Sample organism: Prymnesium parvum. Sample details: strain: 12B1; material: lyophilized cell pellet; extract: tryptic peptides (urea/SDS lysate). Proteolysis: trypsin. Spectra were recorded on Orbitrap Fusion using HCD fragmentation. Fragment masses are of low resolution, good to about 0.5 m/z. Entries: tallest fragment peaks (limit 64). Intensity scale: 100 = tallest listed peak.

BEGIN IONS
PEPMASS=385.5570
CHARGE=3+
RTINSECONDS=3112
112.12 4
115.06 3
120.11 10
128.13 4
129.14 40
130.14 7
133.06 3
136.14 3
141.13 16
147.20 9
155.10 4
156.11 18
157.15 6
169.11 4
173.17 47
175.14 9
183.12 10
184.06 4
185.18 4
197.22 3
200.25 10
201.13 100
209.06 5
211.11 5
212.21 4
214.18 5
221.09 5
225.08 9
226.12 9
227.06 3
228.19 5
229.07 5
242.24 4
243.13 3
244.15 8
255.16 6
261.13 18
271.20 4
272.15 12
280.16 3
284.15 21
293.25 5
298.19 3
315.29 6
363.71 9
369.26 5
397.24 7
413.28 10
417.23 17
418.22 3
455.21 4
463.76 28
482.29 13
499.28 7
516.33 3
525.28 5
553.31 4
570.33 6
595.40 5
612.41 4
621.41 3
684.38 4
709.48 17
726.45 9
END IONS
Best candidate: DITVNIARPR, secure
Calculated monoisotopic mass: 1153.6568 Da
Precursor mass error: -6.6 ppm
Cleavages seen: 7 of 9
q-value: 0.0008
Taxon: Prymnesium parvum
Residues whose order the peaks leave open: D1-I2, A7-R8
Interpreted peaks: 175.14 is y1, 272.15 is y2, 499.28 is y4, 612.41 is y5, 726.45 is y6, 363.71 is y6(2+), 413.28 is y7(2+), 463.76 is y8(2+), 211.11 is b2-H2O, 201.13 is a2, 709.48 is b7-H2O or y6-NH3